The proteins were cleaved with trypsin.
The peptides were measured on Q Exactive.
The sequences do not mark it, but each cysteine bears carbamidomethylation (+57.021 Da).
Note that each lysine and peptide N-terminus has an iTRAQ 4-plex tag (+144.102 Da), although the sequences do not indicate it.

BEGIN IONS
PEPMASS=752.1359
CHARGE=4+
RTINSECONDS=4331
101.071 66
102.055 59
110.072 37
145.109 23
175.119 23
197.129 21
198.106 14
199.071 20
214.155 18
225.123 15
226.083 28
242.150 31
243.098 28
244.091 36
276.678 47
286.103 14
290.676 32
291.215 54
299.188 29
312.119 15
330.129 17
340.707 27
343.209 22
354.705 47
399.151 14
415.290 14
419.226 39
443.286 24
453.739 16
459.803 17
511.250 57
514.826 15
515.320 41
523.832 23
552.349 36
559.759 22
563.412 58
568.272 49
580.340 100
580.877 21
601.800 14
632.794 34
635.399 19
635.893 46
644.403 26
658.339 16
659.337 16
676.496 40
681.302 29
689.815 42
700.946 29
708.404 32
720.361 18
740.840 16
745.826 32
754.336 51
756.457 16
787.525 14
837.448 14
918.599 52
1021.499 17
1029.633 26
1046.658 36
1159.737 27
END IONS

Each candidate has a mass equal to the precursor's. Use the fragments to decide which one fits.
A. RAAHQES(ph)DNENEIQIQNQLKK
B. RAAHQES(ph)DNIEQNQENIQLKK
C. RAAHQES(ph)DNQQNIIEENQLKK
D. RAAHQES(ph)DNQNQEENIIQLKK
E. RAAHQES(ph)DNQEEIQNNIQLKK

A
Match counts for b and y ions: 17 for A, 10 for B, 13 for C, 11 for D and 11 for E.

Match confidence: 0.99
Fragment assignments: 101.071 [immonium Q], 102.055 [immonium E], 110.072 [immonium H], 145.109 [cleaved tag], 214.155 [int IQ-CO], 226.083 [int NE-H2O], 242.150 [int IQ], 244.091 [int NE], 290.676 [b4++], 291.215 [y1], 354.705 [b5++], 415.290 [a3], 419.226 [b6++], 443.286 [b3], 453.739 [b7-H3PO4++], 459.803 [y5++], 511.250 [b8-H3PO4++], 515.320 [y6-NH3++], 523.832 [y6++], 552.349 [a4], 563.412 [y2], 568.272 [b9-H3PO4++], 580.340 [b4], 632.794 [b10-H3PO4++], 635.893 [y8-NH3++], 644.403 [y8++], 676.496 [y3], 689.815 [b11-H3PO4++], 700.946 [y9++], 708.404 [b5], 754.336 [b12-H3PO4++], 756.457 [y10-H2O++], 787.525 [y4-NH3], 837.448 [b6], 918.599 [y5], 1021.499 [b8-H3PO4], 1029.633 [y6-NH3], 1046.658 [y6], 1159.737 [y7]